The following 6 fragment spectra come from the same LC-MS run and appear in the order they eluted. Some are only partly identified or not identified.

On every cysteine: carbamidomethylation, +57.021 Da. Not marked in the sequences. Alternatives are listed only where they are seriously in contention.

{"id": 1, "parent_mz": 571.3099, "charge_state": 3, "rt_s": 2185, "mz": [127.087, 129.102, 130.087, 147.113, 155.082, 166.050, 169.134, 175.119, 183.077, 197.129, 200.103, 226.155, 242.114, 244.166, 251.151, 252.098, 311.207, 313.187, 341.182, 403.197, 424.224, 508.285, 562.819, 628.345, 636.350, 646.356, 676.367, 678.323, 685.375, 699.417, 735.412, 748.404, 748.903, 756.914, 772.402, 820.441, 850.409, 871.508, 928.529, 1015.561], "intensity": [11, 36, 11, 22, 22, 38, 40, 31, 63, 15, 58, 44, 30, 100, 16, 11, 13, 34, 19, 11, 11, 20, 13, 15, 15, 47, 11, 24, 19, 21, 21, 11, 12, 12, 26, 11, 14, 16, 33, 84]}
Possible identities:
1. AQSGPVR[Deamidated]SGPKPFSAPK [almost certain]
Precursor error: +1.5 ppm
Matched intensity: 70%
Peak identities: 147.11 y1 +K, 244.17 y2 +P, 646.36 y6, 871.51 y8 +PK, 928.53 y9 +G, 1015.56 y10 +S, 508.29 y10^2, 756.91 y15^2, 200.10 b2 +AQ, 129.10 y1-18, 130.09 y1-17, 226.16 y2-18, 628.35 y6-18, 676.37 y13-17^2, 748.40 y15-17^2, 183.08 b2-17, 127.09 int(GP-28), 155.08 int(GP), 169.13 int(PV-28), 197.13 int(PV), 242.11 int(SGP), 341.18 int(SGPV), 403.20 int(PFSA), 748.90 y15-17^2 M+1

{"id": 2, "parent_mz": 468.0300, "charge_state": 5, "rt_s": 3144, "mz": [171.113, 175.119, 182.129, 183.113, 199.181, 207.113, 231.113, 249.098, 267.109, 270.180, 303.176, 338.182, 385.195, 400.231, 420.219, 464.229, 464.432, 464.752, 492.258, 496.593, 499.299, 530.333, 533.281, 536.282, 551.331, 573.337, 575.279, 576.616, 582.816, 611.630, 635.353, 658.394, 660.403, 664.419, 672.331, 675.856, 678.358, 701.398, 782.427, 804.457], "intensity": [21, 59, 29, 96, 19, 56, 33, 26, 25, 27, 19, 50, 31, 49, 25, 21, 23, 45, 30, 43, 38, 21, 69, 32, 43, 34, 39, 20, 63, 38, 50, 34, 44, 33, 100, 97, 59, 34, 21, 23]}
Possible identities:
1. Q[Deamidated]VQFSEEHWVHESGRPVQR [about even]
2. QVQFSEEHWVHESGRPVQR with an M+1 precursor [less likely]
3. QVQ[Deamidated]FSEEHWVHESGRPVQR [less likely]
Peak identities for the first candidate: 175.12 y1 +R, 303.18 y2 +Q, 499.30 y4 +PV, 400.23 y7^2 +SGR, 464.75 y8^2 +E, 533.28 y9^2 +H, 582.82 y10^2 +V, 675.86 y11^2 +W, 496.59 y12^3 +H, 611.63 y15^3 +SEE, 782.43 y7-17, 464.43 parent-18^5

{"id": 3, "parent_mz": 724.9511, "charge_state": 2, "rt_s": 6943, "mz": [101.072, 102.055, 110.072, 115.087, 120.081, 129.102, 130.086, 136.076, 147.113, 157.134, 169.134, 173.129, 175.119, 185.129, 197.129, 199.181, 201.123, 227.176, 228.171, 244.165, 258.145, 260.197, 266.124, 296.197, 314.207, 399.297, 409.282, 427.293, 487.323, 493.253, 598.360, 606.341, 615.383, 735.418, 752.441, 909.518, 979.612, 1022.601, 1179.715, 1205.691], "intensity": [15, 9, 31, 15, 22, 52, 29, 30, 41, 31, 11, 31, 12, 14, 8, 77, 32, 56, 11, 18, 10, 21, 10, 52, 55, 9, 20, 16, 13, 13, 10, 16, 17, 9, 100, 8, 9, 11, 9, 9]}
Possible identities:
1. ILSILR[Deamidated]HQNLLK [highly likely]
2. ILSILRHQ[Deamidated]NLLK [less likely]
Too few site-determining ions to place the modification firmly.
Precursor error: +0.1 ppm
Matched intensity: 77%
Peak identities for the first candidate: 147.11 y1 +K, 260.20 y2 +L, 487.32 y4 +NL, 615.38 y5 +Q, 752.44 y6 +H, 909.52 y7 +R[Deamidated], 1022.60 y8 +L, 227.18 b2 +IL, 314.21 b3 +S, 427.29 b4 +I, 129.10 y1-18, 130.09 y1-17, 598.36 y5-17, 735.42 y6-17, 1205.69 y10-17, 296.20 b3-18, 409.28 b4-18, 199.18 a2, 399.30 a4, 173.13 int(LS-28), 201.12 int(LS), 266.12 int(HQ), 493.25 int(HQNL), 101.07 imm. Q, 110.07 imm. H

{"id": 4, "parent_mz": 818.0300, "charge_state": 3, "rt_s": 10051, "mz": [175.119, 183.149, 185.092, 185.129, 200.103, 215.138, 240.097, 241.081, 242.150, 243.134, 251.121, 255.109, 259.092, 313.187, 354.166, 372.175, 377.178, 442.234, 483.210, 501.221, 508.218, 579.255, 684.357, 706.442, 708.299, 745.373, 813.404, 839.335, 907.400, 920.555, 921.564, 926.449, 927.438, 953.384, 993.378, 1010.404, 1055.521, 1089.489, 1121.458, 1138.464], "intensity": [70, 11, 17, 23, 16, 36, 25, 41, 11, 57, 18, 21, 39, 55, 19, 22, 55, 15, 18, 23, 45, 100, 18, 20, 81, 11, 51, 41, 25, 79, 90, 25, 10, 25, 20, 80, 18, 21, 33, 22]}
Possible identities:
1. IAQLEEELEEEQGNMEAMSDR with an M+1 precursor [highly likely]
Matched intensity: 69%
Peak identities: 175.12 y1 +R, 377.18 y3 +SD, 508.22 y4 +M, 579.26 y5 +A, 708.30 y6 +E, 839.34 y7 +M, 953.38 y8 +N, 1010.40 y9 +G, 1138.46 y10 +Q, 185.13 b2 +IA, 313.19 b3 +Q, 684.36 b6 +LEE, 813.40 b7 +E, 1055.52 b9 +LE, 993.38 y9-17, 200.10 int(AQ), 215.14 int(LE-28), 241.08 int(EE-18), 242.15 int(QL), 243.13 int(LE), 259.09 int(EE), 354.17 int(LEE-18), 372.18 int(LEE), 501.22 int(LEEE)

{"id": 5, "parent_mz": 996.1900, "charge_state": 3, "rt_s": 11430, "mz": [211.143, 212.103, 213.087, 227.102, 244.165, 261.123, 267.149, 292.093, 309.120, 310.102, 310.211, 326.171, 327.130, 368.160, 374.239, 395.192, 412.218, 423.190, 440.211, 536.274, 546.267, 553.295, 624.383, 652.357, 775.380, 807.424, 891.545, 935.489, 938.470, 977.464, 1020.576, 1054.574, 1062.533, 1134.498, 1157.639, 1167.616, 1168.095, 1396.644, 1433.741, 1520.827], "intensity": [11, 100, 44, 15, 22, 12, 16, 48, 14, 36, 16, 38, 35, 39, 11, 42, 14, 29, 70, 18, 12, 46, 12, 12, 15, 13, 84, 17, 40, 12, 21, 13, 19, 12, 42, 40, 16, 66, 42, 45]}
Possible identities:
1. NPDILVGEN[Deamidated]DLTALSYLHEPAVLHNLK [more likely than not]
2. NPDILVGENDLTALSYLHEPAVLHNLK with an M+1 precursor [less likely]
The 1 Da shift has two readings: isotope or deamidation.
Peak identities for the first candidate: 374.24 y3 +NLK, 624.38 y5 +LH, 891.55 y8 +PAV, 1020.58 y9 +E, 1157.64 y10 +H, 1520.83 y13 +SYL, 1168.10 y21^2, 212.10 b2 +NP, 327.13 b3 +D, 440.21 b4 +I, 553.30 b5 +L, 652.36 b6 +V, 309.12 b3-18, 310.10 b3-17, 423.19 b4-17, 536.27 b5-17, 412.22 a4, 213.09 int(PD), 227.10 int(EP), 326.17 int(PDI)

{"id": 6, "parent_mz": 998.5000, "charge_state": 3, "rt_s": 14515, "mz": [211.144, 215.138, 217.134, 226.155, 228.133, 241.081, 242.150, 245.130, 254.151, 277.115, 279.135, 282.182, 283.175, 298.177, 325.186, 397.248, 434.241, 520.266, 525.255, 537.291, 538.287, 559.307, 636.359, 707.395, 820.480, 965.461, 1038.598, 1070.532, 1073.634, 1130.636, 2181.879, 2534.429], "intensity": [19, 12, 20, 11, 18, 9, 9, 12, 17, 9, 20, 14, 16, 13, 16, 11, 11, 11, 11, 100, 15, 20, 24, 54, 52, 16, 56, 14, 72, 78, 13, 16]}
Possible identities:
1. EEPFSAFCWDQPLAALGPGVLAVPQHR with an M+1 precursor [about even]
Peak identities: 537.29 y4, 636.36 y5 +V, 707.40 y6 +A, 820.48 y7 +L, 1073.63 y10 +PGV, 1130.64 y11 +G, 520.27 y4-17, 241.08 b2-18, 211.14 int(PL), 217.13 int(PF-28), 242.15 int(ALG), 245.13 int(PF), 254.15 int(PGV), 282.18 int(PLA), 325.19 int(VPQ)

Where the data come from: The sample was prepared from Homo sapiens. Recorded for this sample: material: colon mucosa biopsy (sigmoid); clinical group: healthy control; method: nanoLC C18, Q Exactive Plus, positive DDA, label-free. Digestion protease: trypsin. The method of fragmentation was HCD.